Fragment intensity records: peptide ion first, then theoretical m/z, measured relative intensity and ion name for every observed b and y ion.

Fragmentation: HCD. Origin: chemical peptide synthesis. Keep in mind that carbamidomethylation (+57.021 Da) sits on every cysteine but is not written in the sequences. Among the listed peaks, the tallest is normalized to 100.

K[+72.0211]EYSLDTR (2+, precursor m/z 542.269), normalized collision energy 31
175.119   13 "y1"
276.167   96 "y2"
296.158   1 "y5++"
330.166   40 "b2"
391.194   8 "y3"
442.211   1 "y7++"
493.229   11 "b3"
504.278   8 "y4"
580.261   2 "b4"
591.310   33 "y5"
693.345   1 "b5"
754.373   100 "y6"
808.372   2 "b6"
883.416   38 "y7"

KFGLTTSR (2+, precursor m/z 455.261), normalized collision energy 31
175.119   39 "y1"
262.151   5 "y2"
276.171   12 "b2"
333.192   3 "b3"
363.199   5 "y3"
464.246   28 "y4"
547.324   1 "b5"
577.330   5 "y5"
634.352   94 "y6"
648.372   2 "b6"
735.404   1 "b7"
781.420   100 "y7"

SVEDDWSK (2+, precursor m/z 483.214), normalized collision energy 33
147.113   16 "y1"
187.108   34 "b2"
234.145   42 "y2"
268.129   1 "y4++"
420.224   31 "y3"
439.698   1 "y7++"
535.251   24 "y4"
650.278   24 "y5"
779.321   100 "y6"
878.389   3 "y7"